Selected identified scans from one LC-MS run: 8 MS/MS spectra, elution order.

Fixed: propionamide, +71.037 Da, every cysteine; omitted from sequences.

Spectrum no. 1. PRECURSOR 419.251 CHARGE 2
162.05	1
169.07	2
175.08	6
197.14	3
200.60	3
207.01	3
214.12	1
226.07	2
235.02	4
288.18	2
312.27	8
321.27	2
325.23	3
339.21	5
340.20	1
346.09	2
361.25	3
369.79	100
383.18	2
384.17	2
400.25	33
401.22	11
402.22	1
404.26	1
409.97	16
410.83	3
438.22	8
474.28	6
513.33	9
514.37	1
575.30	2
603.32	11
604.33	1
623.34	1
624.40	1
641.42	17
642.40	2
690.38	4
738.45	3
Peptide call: VPQIPQR (prob. 99%)
Calculated mass: 836.4868 Da; Explained intensity: 75%; Bonds covered: 5 of 6; Order not fixed by the main ion series: P5-Q6
Matched peaks: 369.79 (y6^2+), 400.25 (y3), 641.42 (y5), 409.97 (precursor-H2O^2+), 401.22 (y3 iso1), 513.33 (y4), 438.22 (b4), 175.08 (y1), 197.14 (b2), 325.23 (b3), 738.45 (y6), 169.07 (a2), 383.18 (y3-NH3), 321.27 (y5^2+), 642.40 (y5 iso1), 514.37 (y4 iso1)

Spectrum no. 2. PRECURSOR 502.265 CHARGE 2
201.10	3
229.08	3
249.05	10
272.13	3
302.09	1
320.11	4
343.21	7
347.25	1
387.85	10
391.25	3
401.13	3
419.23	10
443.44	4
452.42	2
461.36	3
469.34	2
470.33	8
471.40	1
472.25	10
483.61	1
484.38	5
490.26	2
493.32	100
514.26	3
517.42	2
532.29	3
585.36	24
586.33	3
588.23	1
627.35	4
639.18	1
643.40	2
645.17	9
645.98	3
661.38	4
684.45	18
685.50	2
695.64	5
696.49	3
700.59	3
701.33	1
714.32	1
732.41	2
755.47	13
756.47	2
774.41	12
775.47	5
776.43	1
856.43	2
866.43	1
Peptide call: M(ox)TAVLEAPR (prob. 99%)
Calculated mass: 1002.5168 Da; Explained intensity: 70%; Bonds covered: 7 of 8; Order not fixed by the main ion series: P8-R9
Matched peaks: 493.32 (precursor-H2O^2+), 585.36 (y5), 684.45 (y6), 755.47 (y7), 472.25 (y4), 419.23 (b4), 249.05 (b2), 343.21 (y3), 320.11 (b3), 661.38 (b6), 272.13 (y2), 532.29 (b5), 586.33 (y5 iso1), 401.13 (b4-H2O), 514.26 (b5-H2O), 391.25 (a4), 643.40 (b6-H2O), 685.50 (y6 iso1), 856.43 (y8), 756.47 (y7 iso1), 732.41 (b7), 302.09 (b3-H2O), 714.32 (b7-H2O)

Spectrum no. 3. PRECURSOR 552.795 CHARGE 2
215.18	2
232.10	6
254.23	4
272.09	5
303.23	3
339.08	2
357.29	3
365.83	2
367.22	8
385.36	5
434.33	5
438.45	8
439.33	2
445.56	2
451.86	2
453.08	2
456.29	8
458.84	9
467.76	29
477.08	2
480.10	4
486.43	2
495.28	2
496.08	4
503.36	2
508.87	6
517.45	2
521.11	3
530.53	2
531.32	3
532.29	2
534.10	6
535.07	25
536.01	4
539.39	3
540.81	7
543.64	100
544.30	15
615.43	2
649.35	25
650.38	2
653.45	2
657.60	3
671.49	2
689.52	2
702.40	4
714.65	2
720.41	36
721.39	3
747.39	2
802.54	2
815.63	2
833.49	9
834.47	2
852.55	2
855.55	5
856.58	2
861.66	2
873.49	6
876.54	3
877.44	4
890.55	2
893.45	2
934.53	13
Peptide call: AVTIATNMAGR (prob. 99%)
Calculated mass: 1103.5757 Da; Explained intensity: 70%; Bonds covered: 7 of 10; Order not fixed by the main ion series: A1-V2, T6-N7, G10-R11
Matched peaks: 543.64 (precursor-H2O^2+), 720.41 (y7), 467.76 (y9^2+), 649.35 (y6), 934.53 (y9), 833.49 (y8), 458.84 (y9-H2O^2+), 438.45 (b5-H2O), 367.22 (b4-H2O), 456.29 (b5), 873.49 (b9), 232.10 (y2), 855.55 (b9-H2O), 385.36 (b4), 434.33 (y4), 702.40 (y7-H2O), 254.23 (b3-H2O), 357.29 (a4), 531.32 (y5-NH3), 721.39 (y7 iso1), 539.39 (b6-H2O), 303.23 (y3), 671.49 (b7), 802.54 (b8), 650.38 (y6 iso1), 653.45 (b7-H2O), 439.33 (b5-H2O iso1), 834.47 (y8 iso1)

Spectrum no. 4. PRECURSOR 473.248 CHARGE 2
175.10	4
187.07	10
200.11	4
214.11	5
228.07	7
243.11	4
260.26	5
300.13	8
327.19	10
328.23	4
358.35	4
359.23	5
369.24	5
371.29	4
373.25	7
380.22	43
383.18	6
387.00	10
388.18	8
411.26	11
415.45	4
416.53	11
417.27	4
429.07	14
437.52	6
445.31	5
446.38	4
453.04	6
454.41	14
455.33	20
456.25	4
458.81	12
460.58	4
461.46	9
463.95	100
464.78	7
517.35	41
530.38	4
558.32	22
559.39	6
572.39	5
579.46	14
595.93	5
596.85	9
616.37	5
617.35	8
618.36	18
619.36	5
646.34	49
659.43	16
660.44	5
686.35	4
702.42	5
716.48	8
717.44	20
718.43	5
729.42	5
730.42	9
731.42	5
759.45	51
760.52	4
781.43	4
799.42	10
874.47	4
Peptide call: ADLEEQLK (prob. 99%)
Calculated mass: 944.4815 Da; Explained intensity: 53%; Bonds covered: 7 of 7; Order not fixed by the main ion series: none
Matched peaks: 463.95 (precursor-H2O^2+), 759.45 (y6), 646.34 (y5), 380.22 (y6^2+), 517.35 (y4), 558.32 (b5), 429.07 (b4 or y7-H2O^2+), 411.26 (b4-H2O), 799.42 (b7), 187.07 (b2), 300.13 (b3), 559.39 (b5 iso1), 260.26 (y2), 874.47 (y7), 781.43 (b7-H2O), 760.52 (y6 iso1), 686.35 (b6)

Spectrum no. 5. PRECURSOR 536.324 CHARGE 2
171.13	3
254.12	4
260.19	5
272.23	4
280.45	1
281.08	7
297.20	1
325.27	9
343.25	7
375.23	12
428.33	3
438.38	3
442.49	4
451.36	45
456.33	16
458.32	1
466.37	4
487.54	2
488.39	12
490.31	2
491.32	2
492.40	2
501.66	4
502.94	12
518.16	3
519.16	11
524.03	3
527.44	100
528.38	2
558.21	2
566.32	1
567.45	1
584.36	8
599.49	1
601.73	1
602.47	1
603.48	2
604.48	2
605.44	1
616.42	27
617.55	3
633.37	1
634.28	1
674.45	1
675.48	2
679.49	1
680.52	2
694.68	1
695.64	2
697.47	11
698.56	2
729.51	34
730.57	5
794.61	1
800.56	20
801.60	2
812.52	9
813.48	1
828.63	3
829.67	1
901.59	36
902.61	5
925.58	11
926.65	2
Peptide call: GITAIQLDLK (prob. 99%)
Calculated mass: 1070.6336 Da; Explained intensity: 81%; Bonds covered: 8 of 9; Order not fixed by the main ion series: G1-I2
Matched peaks: 527.44 (precursor-H2O^2+), 451.36 (y8^2+), 901.59 (y8), 729.51 (y6), 616.42 (y5), 800.56 (y7), 456.33 (b5), 375.23 (y3), 488.39 (y4), 925.58 (b9), 697.47 (b7), 325.27 (b4-H2O), 812.52 (b8), 584.36 (b6), 343.25 (b4), 902.61 (y8 iso1), 260.19 (y2), 730.57 (y6 iso1), 254.12 (b3-H2O), 272.23 (b3), 428.33 (a5), 438.38 (b5-H2O), 617.55 (y5 iso1), 171.13 (b2), 801.60 (y7 iso1), 926.65 (b9 iso1), 698.56 (b7 iso1), 813.48 (b8 iso1)

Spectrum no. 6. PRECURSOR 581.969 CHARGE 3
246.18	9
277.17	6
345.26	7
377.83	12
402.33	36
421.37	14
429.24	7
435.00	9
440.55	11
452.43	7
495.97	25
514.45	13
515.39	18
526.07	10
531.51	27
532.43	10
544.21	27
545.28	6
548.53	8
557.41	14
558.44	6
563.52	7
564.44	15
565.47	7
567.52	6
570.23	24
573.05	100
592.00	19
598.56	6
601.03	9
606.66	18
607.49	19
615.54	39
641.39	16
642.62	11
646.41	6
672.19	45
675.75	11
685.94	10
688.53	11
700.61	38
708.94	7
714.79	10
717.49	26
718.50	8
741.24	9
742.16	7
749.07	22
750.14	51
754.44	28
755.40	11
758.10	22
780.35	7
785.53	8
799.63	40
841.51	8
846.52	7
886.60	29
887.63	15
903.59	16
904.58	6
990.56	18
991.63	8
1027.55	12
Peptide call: TQGAADPLSGEMALGVVK (prob. 99%)
Calculated mass: 1742.8873 Da; Explained intensity: 57%; Bonds covered: 13 of 17; Order not fixed by the main ion series: T1-Q2, G3-A5, M12-A13
Matched peaks: 750.14 (b16^2+), 672.19 (b14^2+), 799.63 (b17^2+), 615.54 (b13^2+), 700.61 (b15^2+), 402.33 (y4), 754.44 (b8), 544.21 (b6), 717.49 (y7), 495.97 (y10^2+), 758.10 (y16^2+), 749.07 (y16-H2O^2+), 592.00 (y12-H2O^2+), 515.39 (y5), 990.56 (y10), 903.59 (y9), 641.39 (b7), 421.37 (b9^2+), 514.45 (b11^2+), 1027.55 (b11), 755.40 (b8 iso1), 246.18 (y2), 601.03 (y12^2+), 841.51 (b9), 718.50 (y7 iso1), 991.63 (y10 iso1), 345.26 (y3), 846.52 (y8), 429.24 (b5), 452.43 (y9^2+), 904.58 (y9 iso1), 545.28 (b6 iso1)

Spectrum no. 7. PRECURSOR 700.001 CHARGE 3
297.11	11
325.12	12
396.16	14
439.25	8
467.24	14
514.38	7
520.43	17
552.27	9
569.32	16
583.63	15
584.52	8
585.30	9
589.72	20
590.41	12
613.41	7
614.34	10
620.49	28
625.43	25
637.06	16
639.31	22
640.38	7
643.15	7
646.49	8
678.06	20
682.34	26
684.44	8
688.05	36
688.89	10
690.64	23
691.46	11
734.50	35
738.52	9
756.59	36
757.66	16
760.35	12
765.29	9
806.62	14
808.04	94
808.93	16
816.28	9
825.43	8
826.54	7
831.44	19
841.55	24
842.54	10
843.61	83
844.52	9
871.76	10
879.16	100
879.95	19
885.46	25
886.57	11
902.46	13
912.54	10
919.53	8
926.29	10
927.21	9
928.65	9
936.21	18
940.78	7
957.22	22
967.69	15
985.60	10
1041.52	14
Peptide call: QGGVAAFIDAEHAFDSTYAK (prob. 99%)
Calculated mass: 2096.9803 Da; Explained intensity: 51%; Bonds covered: 15 of 19; Order not fixed by the main ion series: A10-E11, S16-Y18, A19-K20
Matched peaks: 879.16 (y16^2+), 808.04 (y14^2+), 843.61 (y15^2+), 756.59 (b15-H2O^2+), 734.50 (y13^2+), 620.49 (y11^2+), 957.22 (y18^2+), 678.06 (y12^2+), 831.44 (y7), 520.43 (y9^2+), 569.32 (y5), 396.16 (b5-NH3), 467.24 (b6-NH3), 902.46 (y8), 325.12 (b4-NH3), 985.60 (y19^2+), 614.34 (b7-NH3), 552.27 (y5-NH3), 765.29 (b15^2+), 928.65 (y17^2+), 919.53 (y17-H2O^2+), 684.44 (y6), 940.78 (b18^2+)

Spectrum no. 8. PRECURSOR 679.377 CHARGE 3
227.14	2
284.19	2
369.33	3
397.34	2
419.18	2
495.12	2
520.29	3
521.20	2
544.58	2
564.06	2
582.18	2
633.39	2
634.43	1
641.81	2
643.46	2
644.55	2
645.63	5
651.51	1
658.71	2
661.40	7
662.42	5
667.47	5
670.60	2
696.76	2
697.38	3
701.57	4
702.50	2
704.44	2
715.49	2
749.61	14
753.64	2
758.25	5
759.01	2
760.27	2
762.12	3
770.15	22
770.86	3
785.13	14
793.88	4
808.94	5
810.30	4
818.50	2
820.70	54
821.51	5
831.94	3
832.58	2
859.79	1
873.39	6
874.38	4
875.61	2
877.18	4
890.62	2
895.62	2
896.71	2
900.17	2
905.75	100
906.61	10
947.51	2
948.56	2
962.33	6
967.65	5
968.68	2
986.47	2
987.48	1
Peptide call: ILGIAAPFGHDASAALLVDGK (prob. 99%)
Calculated mass: 2035.1102 Da; Explained intensity: 57%; Bonds covered: 9 of 20; Order not fixed by the main ion series: P7-A12, S13-A14, L17-K21
Matched peaks: 905.75 (y19^2+), 820.70 (y17^2+), 749.61 (y15^2+), 785.13 (y16^2+), 661.40 (b14^2+), 873.39 (y9), 874.38 (y9 iso1), 877.18 (y18^2+), 753.64 (b16^2+), 397.34 (b4), 284.19 (b3), 227.14 (b2), 644.55 (y6)

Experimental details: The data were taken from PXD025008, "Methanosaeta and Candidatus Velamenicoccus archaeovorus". Metaproteomics of a methanogenic limonene-degrading enrichment culture containing Methanosaeta and the Omnitrophica (OP3) epibiont Candidatus Velamenicoccus archaeovorus, to study its predatory metabolism. Two replicate cultures were split by differential centrifugation into three cell fractions (10kS cells, 100S aggregates, 100S cells), each separated by SDS-PAGE into 10 gel slices. Recorded for this sample: run type: fraction series; organism: Methanosaeta and Candidatus Velamenicoccus archaeovorus (enrichment culture); material: cells; medium: methanogenic medium with limonene as carbon source; extract: 10 000 S pellet (10kS cells); fraction: gel slice 04. The protease used was trypsin. Run on LTQ Orbitrap Velos, fragmented with CID. Fragment m/z values are accurate only to about 0.5.